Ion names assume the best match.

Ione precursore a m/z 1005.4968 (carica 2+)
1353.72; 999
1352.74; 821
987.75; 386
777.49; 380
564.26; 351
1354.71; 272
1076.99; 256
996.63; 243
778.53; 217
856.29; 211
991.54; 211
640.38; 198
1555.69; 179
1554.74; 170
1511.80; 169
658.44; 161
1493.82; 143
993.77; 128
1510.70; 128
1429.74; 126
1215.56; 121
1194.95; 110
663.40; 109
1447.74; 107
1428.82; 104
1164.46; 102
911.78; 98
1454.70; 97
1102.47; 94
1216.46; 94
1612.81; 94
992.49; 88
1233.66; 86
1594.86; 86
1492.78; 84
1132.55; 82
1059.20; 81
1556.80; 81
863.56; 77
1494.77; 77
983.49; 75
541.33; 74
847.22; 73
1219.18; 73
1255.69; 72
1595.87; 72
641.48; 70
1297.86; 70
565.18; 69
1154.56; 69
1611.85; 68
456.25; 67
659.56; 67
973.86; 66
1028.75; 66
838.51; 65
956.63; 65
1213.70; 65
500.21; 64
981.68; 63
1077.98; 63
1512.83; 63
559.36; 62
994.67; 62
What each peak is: y12 at 1352.74, y7 at 777.49, y5 at 564.26, precursor-18^2 at 996.63, y7 isotope at 778.53, y9 at 991.54, b7-18 at 640.38, b7 at 658.44, y14-17 at 1493.82, y14 at 1510.70, b14-17 at 1429.74, y6 at 663.40, b14-18 at 1428.82, y9 isotope at 992.49, b12 at 1233.66, y15-17 at 1594.86, y14-18 at 1492.78, y14-17 isotope at 1494.77, y11 at 1255.69, y15-17 isotope at 1595.87, b7-18 isotope at 641.48, y5 isotope at 565.18, y10 at 1154.56, y15 at 1611.85, b7 isotope at 659.56, b9-18 at 838.51, b5 at 500.21
Likeliest peptide: AVEVTGTPTYTINVGNMDK
Certainty: 0.99
Lower-ranked matches: none in contention
Modifications: none
Monoisotopic mass: 2008.9776 Da
Mass error: +0.7 ppm
Share of listed intensity explained: 46%
Measured neutral mass: 2008.979 Da

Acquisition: Species in the dataset: Bathymodiolus thermophilus and Bathymodiolus azoricus. Recorded for this sample: material: gill tissue. The protein sample was treated with trypsin for digestion. Fragments were measured at unit resolution, so match them within 0.5 m/z.